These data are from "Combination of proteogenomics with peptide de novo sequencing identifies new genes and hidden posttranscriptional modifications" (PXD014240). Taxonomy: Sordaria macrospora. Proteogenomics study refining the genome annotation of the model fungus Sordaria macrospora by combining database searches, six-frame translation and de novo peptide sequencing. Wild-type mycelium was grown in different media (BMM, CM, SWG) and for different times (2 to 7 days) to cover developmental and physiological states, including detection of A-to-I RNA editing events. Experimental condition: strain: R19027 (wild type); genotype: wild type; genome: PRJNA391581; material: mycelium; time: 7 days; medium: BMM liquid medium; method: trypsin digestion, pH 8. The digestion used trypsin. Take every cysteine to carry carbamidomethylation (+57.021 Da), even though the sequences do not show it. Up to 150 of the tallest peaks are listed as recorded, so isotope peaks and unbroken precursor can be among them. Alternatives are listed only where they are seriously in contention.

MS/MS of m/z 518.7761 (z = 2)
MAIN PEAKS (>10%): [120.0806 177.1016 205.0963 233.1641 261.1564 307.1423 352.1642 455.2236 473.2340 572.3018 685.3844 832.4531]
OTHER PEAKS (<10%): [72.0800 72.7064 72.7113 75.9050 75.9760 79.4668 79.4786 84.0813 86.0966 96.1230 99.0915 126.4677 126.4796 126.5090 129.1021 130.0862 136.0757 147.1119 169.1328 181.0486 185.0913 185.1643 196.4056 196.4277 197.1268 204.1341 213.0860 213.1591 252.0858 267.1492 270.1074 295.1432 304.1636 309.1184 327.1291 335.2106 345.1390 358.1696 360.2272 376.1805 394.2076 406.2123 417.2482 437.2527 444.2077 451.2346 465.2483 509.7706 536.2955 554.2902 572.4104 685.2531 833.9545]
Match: GFFLVPDGGK, probability 0.99
Elemental formula: C50H73N11O13; Monoisotopic mass: 1035.5389 Da; Cleavages seen: 8 of 9; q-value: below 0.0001; Source protein: MPN domain-containing protein (SMACR_02111, A0A8S8ZKF6); Location: 2309-2318; Measured neutral mass: 1035.538 Da; Order taken from the database: G1-F2
Ions assigned:
m/z 473.2340: y5
m/z 120.0806: imm(F)
m/z 177.1016: a2
m/z 572.3018: y6
m/z 261.1564: y3
m/z 352.1642: b3
m/z 205.0963: b2
m/z 685.3844: y7
m/z 832.4531: y8
m/z 455.2236: y5-H2O
m/z 86.0966: imm(L/I)
m/z 376.1805: y4
m/z 554.2902: y6-H2O
m/z 327.1291: internal PDGG
m/z 465.2483: b4
m/z 72.0800: imm(V)
m/z 129.1021: y1-H2O
m/z 204.1341: y2
m/z 437.2527: a4
m/z 270.1074: internal PDG
m/z 147.1119: y1
m/z 213.0860: internal PD
m/z 185.1643: internal LV-CO
m/z 267.1492: internal FF-CO
m/z 360.2272: internal FLV
m/z 509.7706: p-H2O²⁺
m/z 295.1432: internal FF
m/z 213.1591: internal LV
m/z 169.1328: internal VP-CO
m/z 358.1696: y4-H2O
m/z 84.0813: imm(K-NH3)
m/z 197.1268: internal VP
m/z 185.0913: internal PD-CO
m/z 130.0862: y1-NH3